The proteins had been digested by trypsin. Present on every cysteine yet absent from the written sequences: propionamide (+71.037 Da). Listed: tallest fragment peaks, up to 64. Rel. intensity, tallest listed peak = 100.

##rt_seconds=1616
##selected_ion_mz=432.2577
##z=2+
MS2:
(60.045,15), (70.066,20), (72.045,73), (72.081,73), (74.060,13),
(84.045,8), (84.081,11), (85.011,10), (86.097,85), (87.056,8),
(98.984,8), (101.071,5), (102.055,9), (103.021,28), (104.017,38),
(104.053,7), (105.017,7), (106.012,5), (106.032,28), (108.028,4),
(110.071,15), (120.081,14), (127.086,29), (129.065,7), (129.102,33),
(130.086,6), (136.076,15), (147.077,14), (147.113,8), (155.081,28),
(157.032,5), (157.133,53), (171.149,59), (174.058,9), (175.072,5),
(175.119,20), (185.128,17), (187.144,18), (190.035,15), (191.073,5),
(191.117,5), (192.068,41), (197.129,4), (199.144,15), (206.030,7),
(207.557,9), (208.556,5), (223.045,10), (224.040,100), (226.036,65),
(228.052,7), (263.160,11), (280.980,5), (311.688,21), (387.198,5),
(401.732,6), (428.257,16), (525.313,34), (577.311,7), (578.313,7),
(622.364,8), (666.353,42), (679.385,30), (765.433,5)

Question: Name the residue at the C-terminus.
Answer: The residue is arginine (R).

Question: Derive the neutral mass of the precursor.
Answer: That works out to 862.501 Da: (m/z − 1.00728) × 2.

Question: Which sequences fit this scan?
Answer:
- ALGPPPGVR (almost certain)

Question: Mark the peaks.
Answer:
* 175.119 = y1
* 428.257 = y4
* 525.313 = y5
* 263.160 = y5^2+
* 622.364 = y6
* 311.688 = y6^2+
* 679.385 = y7
* 185.128 = b2
* 157.133 = a2
* 70.066 = immonium P
* 72.081 = immonium V
* 86.097 = immonium L/I

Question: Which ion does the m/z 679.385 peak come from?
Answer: Peak at m/z 679.385, assigned y7: the last 7 residues (GPPPGVR), charge 1+.